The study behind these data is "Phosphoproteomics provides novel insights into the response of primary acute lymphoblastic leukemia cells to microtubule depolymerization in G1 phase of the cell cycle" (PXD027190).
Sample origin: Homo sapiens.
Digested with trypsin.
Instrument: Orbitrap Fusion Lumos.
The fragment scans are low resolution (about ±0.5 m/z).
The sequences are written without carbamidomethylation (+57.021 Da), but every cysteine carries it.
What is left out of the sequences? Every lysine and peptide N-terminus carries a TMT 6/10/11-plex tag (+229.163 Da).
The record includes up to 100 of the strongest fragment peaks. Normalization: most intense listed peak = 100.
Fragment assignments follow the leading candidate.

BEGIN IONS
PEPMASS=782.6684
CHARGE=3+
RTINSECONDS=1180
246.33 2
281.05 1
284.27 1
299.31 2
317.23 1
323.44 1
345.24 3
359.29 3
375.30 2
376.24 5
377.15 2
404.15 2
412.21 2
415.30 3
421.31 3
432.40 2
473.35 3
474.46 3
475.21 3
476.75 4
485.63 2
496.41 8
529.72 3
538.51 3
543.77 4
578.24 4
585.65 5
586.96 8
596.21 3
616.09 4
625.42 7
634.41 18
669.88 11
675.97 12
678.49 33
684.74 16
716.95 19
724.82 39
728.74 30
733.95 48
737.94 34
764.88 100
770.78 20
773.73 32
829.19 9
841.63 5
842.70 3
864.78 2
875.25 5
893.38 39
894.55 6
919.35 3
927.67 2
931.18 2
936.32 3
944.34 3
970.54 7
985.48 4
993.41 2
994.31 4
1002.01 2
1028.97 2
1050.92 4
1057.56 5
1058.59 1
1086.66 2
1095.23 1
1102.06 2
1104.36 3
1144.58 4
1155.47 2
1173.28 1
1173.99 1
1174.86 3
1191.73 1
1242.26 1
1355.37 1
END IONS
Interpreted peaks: 893.38 (b6), 678.49 (y12-H3PO4 2+ or y11 2+), 770.78 (y13 2+), 669.88 (y11-H2O 2+), 496.41 (y4), 970.54 (y8-H3PO4), 625.42 (y5), 894.55 (b6 isotope), 1057.56 (y9-H3PO4), 841.63 (y7-H3PO4), 1050.92 (b16 2+), 1144.58 (y10-H3PO4), 578.24 (y9 2+), 473.35 (b2), 421.31 (y7-H3PO4 2+), 359.29 (y3), 842.70 (y7-H3PO4 isotope), 345.24 (b1), 1155.47 (y9), 1058.59 (y9-H3PO4 isotope)
Hits:
- DQM[+15.9949]EGSPNSSES[+79.9663]FEHIAR [90%]
- DQM[+15.9949]EGSPNSS[+79.9663]ESFEHIAR [10%]
PTMs: oxidation on M3 and phosphorylation on S12
Chemical formula: C90[13C]4H146N26[15N]O39PS
Intensity explained: 27%
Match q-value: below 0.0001